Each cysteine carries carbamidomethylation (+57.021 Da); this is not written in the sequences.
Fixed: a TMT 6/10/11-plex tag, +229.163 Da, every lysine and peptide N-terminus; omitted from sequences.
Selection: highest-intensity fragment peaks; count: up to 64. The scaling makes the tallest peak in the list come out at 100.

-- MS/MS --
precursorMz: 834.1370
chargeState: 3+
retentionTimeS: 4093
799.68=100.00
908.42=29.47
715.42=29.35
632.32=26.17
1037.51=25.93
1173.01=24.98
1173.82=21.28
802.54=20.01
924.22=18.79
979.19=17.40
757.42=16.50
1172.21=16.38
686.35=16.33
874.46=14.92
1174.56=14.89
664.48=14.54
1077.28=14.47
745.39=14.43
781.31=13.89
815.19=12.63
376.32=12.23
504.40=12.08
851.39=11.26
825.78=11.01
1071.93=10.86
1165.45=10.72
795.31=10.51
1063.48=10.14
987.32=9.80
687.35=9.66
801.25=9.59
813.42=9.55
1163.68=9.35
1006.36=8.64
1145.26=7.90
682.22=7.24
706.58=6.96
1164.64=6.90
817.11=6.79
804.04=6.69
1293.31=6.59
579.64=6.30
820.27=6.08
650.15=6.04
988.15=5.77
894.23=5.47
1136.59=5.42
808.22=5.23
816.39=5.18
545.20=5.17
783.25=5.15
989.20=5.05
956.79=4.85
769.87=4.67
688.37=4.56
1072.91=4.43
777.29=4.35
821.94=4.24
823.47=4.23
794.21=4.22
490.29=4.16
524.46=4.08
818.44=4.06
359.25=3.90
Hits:
#1 EGEGLGSEGQGIKNPVNK | 0.99
Modifications: only the fixed ones | Molecular formula: C99[13C]12H185N26[15N]3O35 | Bond coverage: 11 of 17 | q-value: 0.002 | Protein match: SURP and G-patch domain-containing protein 1 (SUGP1, Q8IWZ8) | Position in protein: 577-594 | Organism: Homo sapiens | Residues whose order the peaks leave open: G2-E3, G4-L5, G6-E8, G9-Q10, G11-I12
Annotation: b14 2+ = 908.42; b5 = 715.42; y10 2+ = 757.42; y4 = 686.35; y8 2+ = 664.48; y1 = 376.32; b13 2+ = 851.39; y17 2+ = 1071.93; b16 2+ = 1006.36; y6 2+ = 579.64; b3 = 545.20; b15 2+ = 956.79; y2 = 490.29

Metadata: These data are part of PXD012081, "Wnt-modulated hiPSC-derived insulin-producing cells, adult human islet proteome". Sample source (organism): Homo sapiens. Sample conditions: run type: fraction series; material: hiPSC-derived pancreatic endocrine cells and adult pancreatic islets (mixed in TMT pool); extract: basic pH reversed-phase peptide fraction. Proteins were subjected to digestion with trypsin. Precursors were fragmented using CID; instrument: Orbitrap Fusion. Expect fragment mass errors of up to 0.5 m/z.